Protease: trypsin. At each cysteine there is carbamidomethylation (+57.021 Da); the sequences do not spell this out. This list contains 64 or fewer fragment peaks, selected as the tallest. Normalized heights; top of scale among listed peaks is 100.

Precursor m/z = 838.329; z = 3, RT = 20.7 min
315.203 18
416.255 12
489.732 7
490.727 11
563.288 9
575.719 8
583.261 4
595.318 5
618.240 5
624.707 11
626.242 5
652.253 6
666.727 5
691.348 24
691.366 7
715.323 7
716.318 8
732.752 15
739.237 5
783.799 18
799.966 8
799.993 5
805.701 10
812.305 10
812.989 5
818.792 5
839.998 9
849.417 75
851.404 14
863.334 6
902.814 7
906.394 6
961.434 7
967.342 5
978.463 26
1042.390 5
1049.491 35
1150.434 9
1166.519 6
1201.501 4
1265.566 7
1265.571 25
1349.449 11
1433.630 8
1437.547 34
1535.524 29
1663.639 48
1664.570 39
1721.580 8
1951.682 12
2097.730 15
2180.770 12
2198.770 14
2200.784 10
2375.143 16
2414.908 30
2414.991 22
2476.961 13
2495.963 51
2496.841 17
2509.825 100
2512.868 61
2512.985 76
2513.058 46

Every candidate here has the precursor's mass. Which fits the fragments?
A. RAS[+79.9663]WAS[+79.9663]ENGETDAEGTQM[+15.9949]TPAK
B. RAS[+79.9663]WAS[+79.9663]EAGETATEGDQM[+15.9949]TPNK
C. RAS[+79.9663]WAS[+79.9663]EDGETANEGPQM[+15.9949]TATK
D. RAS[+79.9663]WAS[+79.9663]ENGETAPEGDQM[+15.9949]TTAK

A fits best.

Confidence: 0.99
Ion assignments: {"315.203": "y3 +PAK", "416.255": "y4 +T", "563.288": "y5 +M[+15.9949]", "691.348": "y6 +Q", "849.417": "y8 +GT", "978.463": "y9 +E", "489.732": "y9^2", "1049.491": "y10 +A", "1265.566": "y12 +TD", "652.253": "b5", "624.707": "b10^2", "1349.449": "b11 +T", "732.752": "b12^2 +D", "1535.524": "b13 +A", "1664.570": "b14 +E", "1721.580": "b15 +G", "2097.730": "b18 +TQM[+15.9949]", "2198.770": "b19 +T", "961.434": "y9-17", "1433.630": "y14-18", "1150.434": "b10-98", "575.719": "b10-98^2", "626.242": "b11-98^2", "666.727": "b11-17^2", "1437.547": "b13-98", "783.799": "b14-98^2", "812.305": "b15-98^2", "902.814": "b16-18^2", "967.342": "b17-17^2", "2180.770": "b19-18", "2512.985": "precursor"}